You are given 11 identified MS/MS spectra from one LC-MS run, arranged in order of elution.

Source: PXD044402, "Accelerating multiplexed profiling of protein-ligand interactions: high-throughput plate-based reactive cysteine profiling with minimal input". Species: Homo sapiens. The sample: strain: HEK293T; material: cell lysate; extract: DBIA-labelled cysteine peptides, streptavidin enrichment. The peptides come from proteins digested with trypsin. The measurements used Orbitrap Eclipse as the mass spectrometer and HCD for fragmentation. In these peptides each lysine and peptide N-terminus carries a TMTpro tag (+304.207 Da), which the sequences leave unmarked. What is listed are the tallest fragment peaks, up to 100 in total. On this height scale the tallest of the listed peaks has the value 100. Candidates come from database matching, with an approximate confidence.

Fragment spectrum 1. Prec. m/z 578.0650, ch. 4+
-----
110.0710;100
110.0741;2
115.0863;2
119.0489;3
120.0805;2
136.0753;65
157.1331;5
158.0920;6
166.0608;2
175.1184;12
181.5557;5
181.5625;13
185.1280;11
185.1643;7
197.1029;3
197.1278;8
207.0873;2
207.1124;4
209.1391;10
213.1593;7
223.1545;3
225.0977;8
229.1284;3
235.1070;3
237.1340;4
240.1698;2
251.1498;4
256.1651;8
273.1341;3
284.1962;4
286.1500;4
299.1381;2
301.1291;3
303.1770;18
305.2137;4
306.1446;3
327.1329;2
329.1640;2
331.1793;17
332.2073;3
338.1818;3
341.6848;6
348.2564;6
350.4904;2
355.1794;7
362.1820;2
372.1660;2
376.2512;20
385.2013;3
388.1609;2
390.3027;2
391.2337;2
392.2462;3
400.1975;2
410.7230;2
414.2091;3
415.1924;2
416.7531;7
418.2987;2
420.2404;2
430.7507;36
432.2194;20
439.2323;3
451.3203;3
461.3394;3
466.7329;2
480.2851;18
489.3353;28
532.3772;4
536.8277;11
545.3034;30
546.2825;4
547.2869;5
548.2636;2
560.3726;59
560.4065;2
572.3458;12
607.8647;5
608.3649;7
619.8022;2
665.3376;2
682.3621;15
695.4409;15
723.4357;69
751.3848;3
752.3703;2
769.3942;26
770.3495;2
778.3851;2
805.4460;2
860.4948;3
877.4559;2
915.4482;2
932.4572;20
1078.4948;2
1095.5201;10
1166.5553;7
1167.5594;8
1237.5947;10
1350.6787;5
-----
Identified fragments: 110.0710: immonium H; 136.0753: immonium Y; 157.1331: internal IA-CO; 158.0920: y1-NH3; 175.1184: y1; 185.1280: internal IA; 185.1643: internal VL-CO; 197.1029: internal SH-CO; 207.0873: internal SH-H2O; 207.1124: internal AY-CO; 209.1391: internal HV-CO; 213.1593: internal VL; 223.1545: internal HL-CO; 225.0977: internal SH; 229.1284: y2-NH3; 235.1070: internal AY; 237.1340: internal HV; 251.1498: internal HL; 256.1651: internal LAA; 273.1341: internal YH-CO; 284.1962: internal VLA; 286.1500: y3-NH3; 299.1381: internal YY-CO; 301.1291: internal YH; 303.1770: y3; 305.2137: whole tag; 306.1446: internal AAY; 327.1329: internal YY; 338.1818: internal SHL; 341.6848: y6(2+); 348.2564: a1; 372.1660: internal AYH; 376.2512: b1; 385.2013: y7(2+); 388.1609: internal YSH; 400.1975: internal YHV; 414.2091: y4-H2O; 415.1924: y4-NH3; 430.7507: b5(2+); 432.2194: y4; 461.3394: a2; 466.7329: y8(2+); 480.2851: b6(2+); 489.3353: b2; 532.3772: a3; 536.8277: b7(2+); 545.3034: y5; 548.2636: y9(2+); 560.3726: b3; 572.3458: b8(2+); 607.8647: b9(2+); 608.3649: b9(2+)+i; 665.3376: y6-NH3; 682.3621: y6; 695.4409: a4; 723.4357: b4; 751.3848: y7-H2O; 752.3703: y7-NH3; 769.3942: y7; 860.4948: b5; 932.4572: y8; 1078.4948: y9-NH3; 1095.5201: y9; 1166.5553: y10; 1167.5594: y10+i; 1237.5947: y11; 1350.6787: y12
Call: AIAYHVLAAYYSHLEGAR
Reliability: secure, 99%
Elemental formula: C101[13C]7H162N26[15N]2O28; Bond coverage: 16 of 17; Protein's organism: Homo sapiens

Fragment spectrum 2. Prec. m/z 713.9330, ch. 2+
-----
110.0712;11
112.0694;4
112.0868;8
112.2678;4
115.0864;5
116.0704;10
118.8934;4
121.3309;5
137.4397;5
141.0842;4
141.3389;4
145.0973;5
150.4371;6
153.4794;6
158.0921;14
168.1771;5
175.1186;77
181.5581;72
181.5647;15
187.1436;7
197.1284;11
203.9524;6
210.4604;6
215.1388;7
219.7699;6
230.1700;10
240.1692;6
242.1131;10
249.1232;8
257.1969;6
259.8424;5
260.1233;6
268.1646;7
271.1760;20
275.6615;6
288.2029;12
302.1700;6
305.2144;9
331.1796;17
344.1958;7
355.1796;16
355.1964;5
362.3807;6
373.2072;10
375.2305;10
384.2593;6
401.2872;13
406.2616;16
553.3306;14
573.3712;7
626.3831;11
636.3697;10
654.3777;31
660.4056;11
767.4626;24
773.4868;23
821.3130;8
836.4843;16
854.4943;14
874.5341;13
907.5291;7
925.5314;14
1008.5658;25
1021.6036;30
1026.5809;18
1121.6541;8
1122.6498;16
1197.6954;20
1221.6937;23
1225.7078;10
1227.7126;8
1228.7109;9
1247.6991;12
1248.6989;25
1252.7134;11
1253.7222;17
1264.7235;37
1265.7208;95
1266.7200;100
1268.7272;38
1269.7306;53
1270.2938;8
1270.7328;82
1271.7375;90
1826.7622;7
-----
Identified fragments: 112.0868: immonium R-NH3; 158.0921: y1-NH3; 175.1186: y1; 242.1131: internal SAT-H2O; 260.1233: internal SAT; 271.1760: y2-NH3; 288.2029: y2; 302.1700: internal TLS; 305.2144: whole tag; 373.2072: internal TLSA; 384.2593: y3-NH3; 401.2872: y3; 406.2616: b1; 553.3306: b2; 573.3712: y5; 626.3831: a3; 636.3697: b3-H2O; 654.3777: b3; 660.4056: y6; 767.4626: b4; 773.4868: y7; 836.4843: b5-H2O; 854.4943: b5; 874.5341: y8; 907.5291: b6-H2O; 925.5314: b6; 1008.5658: b7-H2O; 1021.6036: y9; 1026.5809: b7; 1121.6541: b8-H2O
Call: TFTLSATLLR
Reliability: secure, 99%
Elemental formula: C59[13C]7H112N14[15N]2O18; Bond coverage: 9 of 9; Protein's organism: Homo sapiens

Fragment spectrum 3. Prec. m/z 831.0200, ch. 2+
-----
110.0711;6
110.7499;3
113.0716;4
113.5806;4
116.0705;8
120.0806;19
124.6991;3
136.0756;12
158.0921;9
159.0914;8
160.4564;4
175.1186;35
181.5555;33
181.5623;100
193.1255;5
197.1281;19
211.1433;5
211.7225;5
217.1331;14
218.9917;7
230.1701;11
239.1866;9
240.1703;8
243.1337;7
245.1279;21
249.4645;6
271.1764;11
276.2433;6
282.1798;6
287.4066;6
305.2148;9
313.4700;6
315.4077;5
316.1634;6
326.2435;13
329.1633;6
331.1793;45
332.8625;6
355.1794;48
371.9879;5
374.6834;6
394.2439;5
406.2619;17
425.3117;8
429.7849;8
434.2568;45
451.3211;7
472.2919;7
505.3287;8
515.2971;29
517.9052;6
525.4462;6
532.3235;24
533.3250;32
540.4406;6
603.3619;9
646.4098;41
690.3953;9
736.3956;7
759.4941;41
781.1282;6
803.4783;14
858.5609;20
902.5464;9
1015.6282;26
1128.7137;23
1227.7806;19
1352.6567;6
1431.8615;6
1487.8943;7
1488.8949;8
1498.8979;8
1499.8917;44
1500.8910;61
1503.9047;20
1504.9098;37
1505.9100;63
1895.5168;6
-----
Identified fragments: 120.0806: immonium F; 158.0921: y1-NH3; 175.1186: y1; 271.1764: y2-NH3; 305.2148: whole tag; 316.1634: internal APF; 326.2435: internal VIL; 406.2619: a1; 425.3117: internal VILV; 434.2568: b1; 505.3287: a2; 515.2971: y4-NH3; 532.3235: y4; 533.3250: b2; 603.3619: y5; 646.4098: b3; 690.3953: y6; 759.4941: b4; 803.4783: y7; 858.5609: b5; 902.5464: y8; 1015.6282: y9; 1128.7137: y10; 1227.7806: y11
Call: EVILVLSAPFLR
Reliability: secure, 99%
Elemental formula: C73[13C]7H134N16[15N]2O19; Bond coverage: 9 of 11; Protein's organism: Homo sapiens

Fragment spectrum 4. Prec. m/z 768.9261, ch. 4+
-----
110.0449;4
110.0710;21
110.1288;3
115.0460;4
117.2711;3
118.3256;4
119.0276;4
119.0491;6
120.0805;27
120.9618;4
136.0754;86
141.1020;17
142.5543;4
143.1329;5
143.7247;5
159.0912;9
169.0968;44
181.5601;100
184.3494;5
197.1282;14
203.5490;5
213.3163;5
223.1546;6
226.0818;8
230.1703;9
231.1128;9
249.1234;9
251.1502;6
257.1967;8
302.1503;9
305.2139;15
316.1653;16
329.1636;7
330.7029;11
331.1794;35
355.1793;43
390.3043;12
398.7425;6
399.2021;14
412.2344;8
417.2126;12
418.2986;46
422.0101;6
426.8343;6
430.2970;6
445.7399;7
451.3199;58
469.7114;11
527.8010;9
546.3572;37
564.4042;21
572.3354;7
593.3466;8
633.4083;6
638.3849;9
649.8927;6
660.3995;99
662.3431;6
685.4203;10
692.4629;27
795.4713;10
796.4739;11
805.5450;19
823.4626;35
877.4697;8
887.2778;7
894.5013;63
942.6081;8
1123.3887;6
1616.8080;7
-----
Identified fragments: 110.0710: immonium H; 120.0805: immonium F; 136.0754: immonium Y; 141.1020: internal AP-CO; 169.0968: internal AP; 223.1546: internal HL-CO; 231.1128: internal FT-H2O; 249.1234: internal FT; 251.1502: internal HL; 305.2139: whole tag; 316.1653: internal PAF; 390.3043: a1; 417.2126: internal PAFT; 418.2986: b1; 451.3199: y1; 546.3572: b2; 564.4042: y2; 593.3466: y7(2+); 649.8927: y8(2+); 660.3995: b3; 692.4629: y3; 795.4713: a4; 805.5450: y4; 823.4626: b4; 877.4697: b5-NH3; 894.5013: b5; 942.6081: y5
Call: IQNYAPAFTMLGYLNEHLQLK
Reliability: secure, 99%
Elemental formula: C130[13C]14H224N30[15N]4O37S; Bond coverage: 12 of 20; Protein's organism: Homo sapiens

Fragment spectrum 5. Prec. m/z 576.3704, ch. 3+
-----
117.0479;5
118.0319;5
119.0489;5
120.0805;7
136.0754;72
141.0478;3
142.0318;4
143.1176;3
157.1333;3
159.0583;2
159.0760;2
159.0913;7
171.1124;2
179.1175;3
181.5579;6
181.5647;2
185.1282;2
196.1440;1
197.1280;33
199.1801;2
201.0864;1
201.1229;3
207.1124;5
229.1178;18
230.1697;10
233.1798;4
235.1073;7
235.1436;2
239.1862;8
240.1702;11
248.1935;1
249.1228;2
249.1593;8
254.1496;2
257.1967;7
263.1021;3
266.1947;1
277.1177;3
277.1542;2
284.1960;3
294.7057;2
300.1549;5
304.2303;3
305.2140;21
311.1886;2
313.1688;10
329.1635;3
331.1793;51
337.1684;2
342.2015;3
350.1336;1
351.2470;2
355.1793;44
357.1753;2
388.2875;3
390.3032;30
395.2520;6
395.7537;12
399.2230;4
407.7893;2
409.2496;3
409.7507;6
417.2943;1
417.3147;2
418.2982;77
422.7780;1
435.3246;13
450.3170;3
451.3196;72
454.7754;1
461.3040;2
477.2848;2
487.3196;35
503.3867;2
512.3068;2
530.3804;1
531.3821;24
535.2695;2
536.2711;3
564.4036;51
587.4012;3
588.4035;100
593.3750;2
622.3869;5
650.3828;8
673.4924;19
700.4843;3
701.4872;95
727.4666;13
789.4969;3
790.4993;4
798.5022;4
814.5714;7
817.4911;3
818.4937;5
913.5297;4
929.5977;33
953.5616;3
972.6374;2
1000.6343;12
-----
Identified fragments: 136.0754: immonium Y; 143.1176: internal LG-CO; 171.1124: internal LG; 201.1229: internal LD-CO; 207.1124: internal AY-CO; 229.1178: internal LD; 235.1073: internal AY; 249.1593: internal YL-CO; 277.1542: internal YL; 284.1960: internal LGL; 300.1549: internal LDA; 305.2140: whole tag; 342.2015: internal LLD; 350.1336: internal DAY; 390.3032: a1; 399.2230: internal GLLD; 418.2982: b1; 451.3196: y1; 503.3867: a2; 531.3821: b2; 564.4036: y2; 588.4035: b3; 673.4924: a4; 701.4872: b4; 727.4666: y3; 798.5022: y4; 814.5714: b5; 913.5297: y5; 929.5977: b6; 972.6374: a7; 1000.6343: b7
Call: ILGLLDAYLK
Reliability: secure, 99%
Elemental formula: C70[13C]14H141N13[15N]4O20; Bond coverage: 9 of 9; Protein's organism: Homo sapiens

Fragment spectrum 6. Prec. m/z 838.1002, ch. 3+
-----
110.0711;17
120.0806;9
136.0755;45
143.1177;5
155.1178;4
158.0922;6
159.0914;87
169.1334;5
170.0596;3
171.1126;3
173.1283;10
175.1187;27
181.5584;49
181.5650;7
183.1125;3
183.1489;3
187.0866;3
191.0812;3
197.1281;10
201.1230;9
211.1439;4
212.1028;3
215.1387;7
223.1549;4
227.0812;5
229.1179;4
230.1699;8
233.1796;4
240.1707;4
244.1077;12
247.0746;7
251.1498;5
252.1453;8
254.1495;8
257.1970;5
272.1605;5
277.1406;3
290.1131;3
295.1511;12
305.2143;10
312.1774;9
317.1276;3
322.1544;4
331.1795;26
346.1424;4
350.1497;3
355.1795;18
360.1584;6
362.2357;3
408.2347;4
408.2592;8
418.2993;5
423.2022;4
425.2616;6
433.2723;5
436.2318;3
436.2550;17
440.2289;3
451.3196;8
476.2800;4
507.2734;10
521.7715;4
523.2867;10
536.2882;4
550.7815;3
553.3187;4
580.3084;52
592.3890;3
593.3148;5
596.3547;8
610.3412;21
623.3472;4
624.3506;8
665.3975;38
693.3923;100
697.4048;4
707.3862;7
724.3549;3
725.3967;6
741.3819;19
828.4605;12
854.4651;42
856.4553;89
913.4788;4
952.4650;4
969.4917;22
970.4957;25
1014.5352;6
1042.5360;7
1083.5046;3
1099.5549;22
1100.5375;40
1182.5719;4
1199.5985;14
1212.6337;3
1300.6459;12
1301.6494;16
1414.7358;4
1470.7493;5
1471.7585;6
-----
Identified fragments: 110.0711: immonium H; 136.0755: immonium Y; 143.1177: internal GI-CO; 158.0922: y1-NH3; 159.0914: immonium W; 171.1126: internal GI; 173.1283: internal TV-CO; 175.1187: y1; 183.1125: internal TV-H2O; 197.1281: internal LT-H2O; 201.1230: internal TV; 215.1387: internal LT; 223.1549: internal LH-CO; 229.1179: internal DL; 244.1077: internal WG; 247.0746: internal MD; 251.1498: internal LH; 254.1495: internal GLT-H2O; 272.1605: internal GLT; 295.1511: y2-NH3; 305.2143: whole tag; 312.1774: y2; 317.1276: internal MGQ; 322.1544: internal YW-CO; 346.1424: internal VMD; 350.1497: internal YW; 360.1584: internal MDL; 408.2347: y3-NH3; 408.2592: a1; 425.2616: y3; 436.2318: internal GQLH; 436.2550: b1; 523.2867: b2; 536.2882: y4-NH3; 553.3187: y4; 580.3084: b3; 593.3148: y5-NH3; 610.3412: y5; 665.3975: a4; 693.3923: b4; 724.3549: y6-NH3; 741.3819: y6; 828.4605: a5; 854.4651: y7; 856.4553: b5; 952.4650: y8-NH3; 969.4917: y8; 970.4957: y8+i; 1014.5352: a6; 1042.5360: b6; 1083.5046: y9-NH3; 1099.5549: b7; 1100.5375: y9; 1182.5719: y10-NH3; 1199.5985: y10; 1212.6337: b8; 1300.6459: y11; 1301.6494: y11+i; 1470.7493: y13; 1471.7585: y13+i
Call: MSGIYWGLTVMDLMGQLHR
Reliability: secure, 99%
Elemental formula: C106[13C]7H179N27[15N]2O29S3; Bond coverage: 18 of 18; Protein's organism: Homo sapiens

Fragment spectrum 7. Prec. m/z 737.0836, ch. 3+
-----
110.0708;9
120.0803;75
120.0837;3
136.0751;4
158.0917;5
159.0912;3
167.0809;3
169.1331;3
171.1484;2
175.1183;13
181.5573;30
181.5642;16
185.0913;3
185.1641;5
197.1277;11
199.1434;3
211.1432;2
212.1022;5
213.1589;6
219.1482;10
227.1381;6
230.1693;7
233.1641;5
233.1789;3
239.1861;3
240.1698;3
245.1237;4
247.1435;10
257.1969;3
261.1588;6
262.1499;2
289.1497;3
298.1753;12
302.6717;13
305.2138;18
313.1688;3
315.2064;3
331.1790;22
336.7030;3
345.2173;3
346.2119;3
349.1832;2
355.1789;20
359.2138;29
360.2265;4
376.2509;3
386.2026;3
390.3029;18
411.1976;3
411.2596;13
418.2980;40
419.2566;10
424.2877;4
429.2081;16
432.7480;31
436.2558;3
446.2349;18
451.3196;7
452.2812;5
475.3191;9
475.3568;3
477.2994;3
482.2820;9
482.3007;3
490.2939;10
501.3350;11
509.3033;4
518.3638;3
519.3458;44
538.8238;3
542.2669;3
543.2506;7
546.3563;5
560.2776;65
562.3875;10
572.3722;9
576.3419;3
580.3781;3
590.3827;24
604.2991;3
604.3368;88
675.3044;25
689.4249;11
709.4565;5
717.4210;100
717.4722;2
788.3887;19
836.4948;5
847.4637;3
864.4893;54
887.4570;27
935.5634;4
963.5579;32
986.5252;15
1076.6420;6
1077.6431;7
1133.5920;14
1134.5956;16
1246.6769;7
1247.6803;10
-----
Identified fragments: 120.0803: immonium F; 158.0917: y1-NH3; 167.0809: internal PS-H2O; 171.1484: internal VV-CO; 175.1183: y1; 185.0913: internal PS; 185.1641: internal VI-CO; 199.1434: internal VV; 212.1022: internal NP; 213.1589: internal VI; 219.1482: internal FV-CO; 233.1641: internal IF-CO; 245.1237: y2-NH3; 247.1435: internal FV; 261.1588: internal IF; 262.1499: y2; 305.2138: whole tag; 346.2119: internal FVV; 349.1832: y3; 360.2265: internal IFV; 419.2566: b1; 429.2081: y4-NH3; 446.2349: y4; 490.2939: b2; 542.2669: y5-H2O; 543.2506: y5-NH3; 560.2776: y5; 576.3419: a3; 604.3368: b3; 675.3044: y6; 689.4249: a4; 717.4210: b4; 788.3887: y7; 836.4948: a5; 847.4637: b5-NH3; 864.4893: b5; 887.4570: y8; 935.5634: a6; 963.5579: b6; 986.5252: y9; 1076.6420: b7; 1077.6431: b7+i; 1133.5920: y10; 1134.5956: y10+i; 1246.6769: y11; 1247.6803: y11+i
Call: NANIFVIFVVLDNPSSR
Reliability: secure, 99%
Elemental formula: C95[13C]7H162N24[15N]2O28; Bond coverage: 16 of 16; Protein's organism: Homo sapiens

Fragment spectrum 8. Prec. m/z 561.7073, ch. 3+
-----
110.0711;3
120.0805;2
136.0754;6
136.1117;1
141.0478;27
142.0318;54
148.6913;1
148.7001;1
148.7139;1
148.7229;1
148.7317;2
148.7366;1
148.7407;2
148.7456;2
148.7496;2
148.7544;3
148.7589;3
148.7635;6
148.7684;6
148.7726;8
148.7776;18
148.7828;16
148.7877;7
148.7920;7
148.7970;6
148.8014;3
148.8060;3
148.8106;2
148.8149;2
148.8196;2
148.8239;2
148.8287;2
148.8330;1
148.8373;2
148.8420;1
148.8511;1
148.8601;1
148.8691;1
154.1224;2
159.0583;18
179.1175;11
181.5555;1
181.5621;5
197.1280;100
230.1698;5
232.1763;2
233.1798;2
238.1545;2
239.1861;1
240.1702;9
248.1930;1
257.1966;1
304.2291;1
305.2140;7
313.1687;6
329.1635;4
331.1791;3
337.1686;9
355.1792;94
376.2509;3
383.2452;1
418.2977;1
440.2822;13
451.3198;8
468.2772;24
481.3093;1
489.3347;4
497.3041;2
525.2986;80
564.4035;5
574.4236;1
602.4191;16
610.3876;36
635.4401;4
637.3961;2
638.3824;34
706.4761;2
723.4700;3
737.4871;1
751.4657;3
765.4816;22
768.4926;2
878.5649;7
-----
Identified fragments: 136.0754: immonium Y; 305.2140: whole tag; 376.2509: b1; 451.3198: y1; 489.3347: b2; 564.4035: y2; 574.4236: a3; 602.4191: b3; 635.4401: y3; 706.4761: y4; 737.4871: a4; 765.4816: b4; 878.5649: b5
Call: ALLYLVAALK
Reliability: probable, 90%
Elemental formula: C69[13C]14H141N13[15N]4O18; Bond coverage: 9 of 9; Protein's organism: Homo sapiens

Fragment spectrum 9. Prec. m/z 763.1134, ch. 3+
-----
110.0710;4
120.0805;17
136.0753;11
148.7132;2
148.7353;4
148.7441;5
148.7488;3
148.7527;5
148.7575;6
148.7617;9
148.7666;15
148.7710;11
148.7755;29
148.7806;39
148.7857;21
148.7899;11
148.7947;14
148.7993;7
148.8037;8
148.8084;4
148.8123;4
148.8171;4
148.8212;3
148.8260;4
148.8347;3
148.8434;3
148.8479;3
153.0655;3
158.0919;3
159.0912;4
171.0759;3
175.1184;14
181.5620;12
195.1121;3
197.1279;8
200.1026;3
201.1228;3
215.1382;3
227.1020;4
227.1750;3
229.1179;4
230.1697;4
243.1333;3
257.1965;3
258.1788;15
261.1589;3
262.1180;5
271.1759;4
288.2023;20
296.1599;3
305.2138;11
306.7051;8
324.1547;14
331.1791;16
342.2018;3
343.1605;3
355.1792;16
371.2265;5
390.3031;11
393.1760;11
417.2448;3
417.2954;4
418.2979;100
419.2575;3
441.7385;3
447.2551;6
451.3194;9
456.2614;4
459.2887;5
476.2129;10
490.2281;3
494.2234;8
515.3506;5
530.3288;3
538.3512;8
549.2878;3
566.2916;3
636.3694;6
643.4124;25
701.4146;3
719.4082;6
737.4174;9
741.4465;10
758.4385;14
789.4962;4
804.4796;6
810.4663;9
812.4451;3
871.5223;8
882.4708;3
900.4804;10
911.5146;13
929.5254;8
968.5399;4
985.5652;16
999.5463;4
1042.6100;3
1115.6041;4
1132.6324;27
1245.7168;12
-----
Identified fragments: 120.0805: immonium F; 158.0919: y1-NH3; 175.1184: y1; 271.1759: y2-NH3; 288.2023: y2; 305.2138: whole tag; 324.1547: internal PPE; 342.2018: internal IDL; 343.1605: internal NID; 390.3031: a1; 417.2448: y3; 418.2979: b1; 490.2281: internal FNID; 515.3506: b2; 530.3288: y4; 643.4124: y5; 741.4465: b4; 758.4385: y6; 810.4663: b5-H2O; 871.5223: y7; 911.5146: b6-H2O; 929.5254: b6; 968.5399: y8-NH3; 985.5652: y8; 1042.6100: b7; 1115.6041: y9-NH3; 1132.6324: y9; 1245.7168: y10
Call: IPPESTLIFNIDLLEIR
Reliability: secure, 99%
Elemental formula: C100[13C]7H176N22[15N]2O30; Bond coverage: 14 of 16; Protein's organism: Homo sapiens

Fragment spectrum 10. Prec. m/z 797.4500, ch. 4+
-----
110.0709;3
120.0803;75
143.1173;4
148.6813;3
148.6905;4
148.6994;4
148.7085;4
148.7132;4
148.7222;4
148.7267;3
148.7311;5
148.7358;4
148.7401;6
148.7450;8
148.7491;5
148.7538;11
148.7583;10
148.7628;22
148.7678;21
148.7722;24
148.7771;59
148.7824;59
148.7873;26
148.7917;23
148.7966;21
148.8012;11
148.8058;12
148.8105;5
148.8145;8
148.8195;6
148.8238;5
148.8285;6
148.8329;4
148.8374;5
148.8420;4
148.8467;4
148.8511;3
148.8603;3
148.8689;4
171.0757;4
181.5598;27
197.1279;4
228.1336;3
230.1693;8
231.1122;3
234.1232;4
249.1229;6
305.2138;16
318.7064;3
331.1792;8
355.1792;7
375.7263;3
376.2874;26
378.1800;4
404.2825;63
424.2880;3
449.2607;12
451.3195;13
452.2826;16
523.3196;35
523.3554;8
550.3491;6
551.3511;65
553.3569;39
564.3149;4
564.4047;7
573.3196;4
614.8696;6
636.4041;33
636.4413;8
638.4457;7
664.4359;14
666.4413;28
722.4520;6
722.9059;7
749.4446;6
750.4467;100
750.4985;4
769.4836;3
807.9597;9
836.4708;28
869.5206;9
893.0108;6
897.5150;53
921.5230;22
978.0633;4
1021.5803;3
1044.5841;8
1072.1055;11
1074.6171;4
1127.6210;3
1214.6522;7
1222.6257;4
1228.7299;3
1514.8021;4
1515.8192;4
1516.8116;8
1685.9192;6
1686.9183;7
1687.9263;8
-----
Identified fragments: 110.0709: immonium H; 120.0803: immonium F; 228.1336: internal GLG; 305.2138: whole tag; 424.2880: a1; 451.3195: y1; 452.2826: b1; 523.3196: b2; 550.3491: y6(2+); 564.4047: y2; 614.8696: y7(2+); 636.4041: b3; 722.4520: a4; 722.9059: y9(2+); 750.4467: b4; 807.9597: y11(2+); 836.4708: y12(2+); 869.5206: a5; 893.0108: y13(2+); 897.5150: b5; 921.5230: y14(2+); 978.0633: y15(2+); 1021.5803: y16(2+); 1044.5841: b6; 1072.1055: y17(2+); 1127.6210: b7-H2O; 1214.6522: b8-H2O; 1228.7299: y7
Call: FAINFFTSIGLGGLTDELREHLK
Reliability: secure, 99%
Elemental formula: C135[13C]14H234N32[15N]4O40; Bond coverage: 17 of 22; Protein's organism: Homo sapiens

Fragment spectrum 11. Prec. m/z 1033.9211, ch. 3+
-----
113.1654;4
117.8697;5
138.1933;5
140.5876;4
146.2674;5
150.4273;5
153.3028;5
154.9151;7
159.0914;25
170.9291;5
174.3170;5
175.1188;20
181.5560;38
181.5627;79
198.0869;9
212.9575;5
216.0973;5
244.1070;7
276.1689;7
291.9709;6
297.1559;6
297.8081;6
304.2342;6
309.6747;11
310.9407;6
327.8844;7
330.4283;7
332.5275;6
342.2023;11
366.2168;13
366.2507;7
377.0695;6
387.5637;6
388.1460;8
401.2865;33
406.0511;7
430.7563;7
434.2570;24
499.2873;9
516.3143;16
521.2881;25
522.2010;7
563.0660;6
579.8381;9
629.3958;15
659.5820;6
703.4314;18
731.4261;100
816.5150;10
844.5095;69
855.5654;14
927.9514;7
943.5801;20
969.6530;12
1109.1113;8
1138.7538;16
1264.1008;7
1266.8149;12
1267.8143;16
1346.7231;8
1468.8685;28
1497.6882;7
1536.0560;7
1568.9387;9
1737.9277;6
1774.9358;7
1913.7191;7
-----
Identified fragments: 159.0914: immonium W; 175.1188: y1; 198.0869: internal NT-H2O; 216.0973: internal NT; 244.1070: internal GW; 342.2023: internal LID; 388.1460: internal SDQG; 401.2865: y3; 434.2570: b1; 499.2873: y4-NH3; 516.3143: y4; 521.2881: b2; 629.3958: y5; 703.4314: a4; 731.4261: b4; 816.5150: a5; 844.5095: b5; 855.5654: y7; 943.5801: b6; 1138.7538: y10; 1266.8149: y11; 1267.8143: y11+i; 1346.7231: b10; 1468.8685: y13
Call: ESPLIVNTMGWVSDQGLLLLIDLIR
Reliability: secure, 99%
Elemental formula: C135[13C]7H236N32[15N]2O40S; Bond coverage: 14 of 24; Protein's organism: Homo sapiens